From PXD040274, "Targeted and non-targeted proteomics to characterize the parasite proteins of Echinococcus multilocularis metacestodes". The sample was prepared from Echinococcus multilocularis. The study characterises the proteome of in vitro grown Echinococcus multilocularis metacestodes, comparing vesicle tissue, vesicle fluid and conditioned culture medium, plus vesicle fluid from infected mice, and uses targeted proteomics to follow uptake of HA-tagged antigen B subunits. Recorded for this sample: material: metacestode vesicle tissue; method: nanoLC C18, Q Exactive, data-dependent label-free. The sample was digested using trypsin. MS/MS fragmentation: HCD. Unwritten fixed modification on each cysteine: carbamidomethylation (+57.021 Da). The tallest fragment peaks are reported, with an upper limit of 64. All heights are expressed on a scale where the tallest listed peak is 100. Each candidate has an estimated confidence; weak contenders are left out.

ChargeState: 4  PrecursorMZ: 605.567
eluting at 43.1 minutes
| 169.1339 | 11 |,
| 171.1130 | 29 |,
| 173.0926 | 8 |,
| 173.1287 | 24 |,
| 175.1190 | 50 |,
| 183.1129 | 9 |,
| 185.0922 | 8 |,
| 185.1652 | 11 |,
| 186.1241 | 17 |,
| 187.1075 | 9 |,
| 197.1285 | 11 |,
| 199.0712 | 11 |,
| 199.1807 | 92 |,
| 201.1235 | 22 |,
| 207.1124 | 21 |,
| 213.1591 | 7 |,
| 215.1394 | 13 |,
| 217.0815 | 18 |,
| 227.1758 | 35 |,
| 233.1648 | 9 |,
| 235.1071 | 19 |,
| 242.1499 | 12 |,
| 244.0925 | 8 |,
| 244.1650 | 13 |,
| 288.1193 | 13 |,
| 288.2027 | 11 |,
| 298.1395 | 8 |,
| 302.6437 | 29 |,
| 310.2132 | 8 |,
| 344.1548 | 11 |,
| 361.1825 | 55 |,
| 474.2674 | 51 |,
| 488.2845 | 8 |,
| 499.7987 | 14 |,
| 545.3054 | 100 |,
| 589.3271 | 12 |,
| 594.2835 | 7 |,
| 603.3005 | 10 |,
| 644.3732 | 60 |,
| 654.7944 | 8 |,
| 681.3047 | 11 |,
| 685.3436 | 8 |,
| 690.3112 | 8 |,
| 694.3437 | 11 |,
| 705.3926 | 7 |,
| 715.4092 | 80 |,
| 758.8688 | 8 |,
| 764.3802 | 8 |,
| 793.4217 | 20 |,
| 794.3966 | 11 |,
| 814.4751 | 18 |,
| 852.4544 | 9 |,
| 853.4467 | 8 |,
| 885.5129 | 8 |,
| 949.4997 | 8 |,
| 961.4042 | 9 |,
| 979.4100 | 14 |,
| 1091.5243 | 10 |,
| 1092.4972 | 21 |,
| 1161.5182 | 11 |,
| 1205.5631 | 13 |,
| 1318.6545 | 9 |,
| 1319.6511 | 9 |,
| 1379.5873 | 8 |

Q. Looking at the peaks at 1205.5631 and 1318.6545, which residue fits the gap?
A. The residue matching the gap of 113.0914 is leucine or isoleucine (L/I), residue mass 113.0841.

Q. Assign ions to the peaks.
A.
175.12,y1 +R
361.18,y3 +GE
474.27,y4 +L
545.31,y5 +A
644.37,y6 +V
715.41,y7 +A
814.48,y8 +V
885.51,y9 +A
227.18,b2 +LI
1091.52,b10
1205.56,b12 +GG
603.30,b12²⁺
1318.65,b13 +L
344.15,y3-NH3
310.21,b3-H2O
594.28,b12-H2O²⁺
694.34,b14-H2O²⁺
758.87,b15-H2O²⁺
794.40,b16-H2O²⁺
199.18,a2
171.11,internal GL
173.13,internal TV-CO
183.11,internal TV-H2O
197.13,internal IT-H2O
199.07,internal SE-H2O
201.12,internal TV
215.14,internal IT
217.08,internal SE
242.15,internal AVA
244.09,internal EGG
288.12,internal SEA
1319.65,b13 isotope

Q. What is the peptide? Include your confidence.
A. LITVEDHGPEGGLSEAVAVALGER (prob. 99%)